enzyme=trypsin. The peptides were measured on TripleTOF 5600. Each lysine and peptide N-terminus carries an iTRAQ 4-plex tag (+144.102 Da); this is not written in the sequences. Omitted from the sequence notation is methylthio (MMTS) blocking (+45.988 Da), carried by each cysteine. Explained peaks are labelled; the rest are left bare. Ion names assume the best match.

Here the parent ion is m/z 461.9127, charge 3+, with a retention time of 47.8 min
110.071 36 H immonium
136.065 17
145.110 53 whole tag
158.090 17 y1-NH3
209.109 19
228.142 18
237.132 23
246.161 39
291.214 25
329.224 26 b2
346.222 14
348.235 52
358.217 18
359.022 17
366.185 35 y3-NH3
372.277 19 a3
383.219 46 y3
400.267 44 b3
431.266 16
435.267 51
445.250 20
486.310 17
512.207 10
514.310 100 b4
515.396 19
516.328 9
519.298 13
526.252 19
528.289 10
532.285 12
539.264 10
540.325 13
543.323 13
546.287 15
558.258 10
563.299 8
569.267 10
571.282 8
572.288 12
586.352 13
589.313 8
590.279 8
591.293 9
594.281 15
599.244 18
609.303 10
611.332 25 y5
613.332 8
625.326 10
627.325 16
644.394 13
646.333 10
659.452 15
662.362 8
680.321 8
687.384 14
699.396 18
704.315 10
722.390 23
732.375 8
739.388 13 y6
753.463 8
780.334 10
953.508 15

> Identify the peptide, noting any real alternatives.
LAANMQEVHAR, probability 99%

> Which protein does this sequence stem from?
Glutamine--fructose-6-phosphate aminotransferase [isomerizing] (glmS, A0A179BGD1), residues 535 to 545.

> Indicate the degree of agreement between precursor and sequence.
theoretical_mz=461.9143; error=-3.5 ppm.

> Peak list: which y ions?
y3, y5 and y6.

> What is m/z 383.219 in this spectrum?
The ion observed at m/z 383.219 is y3. It represents the last 3 residues (HAR), charge 1+.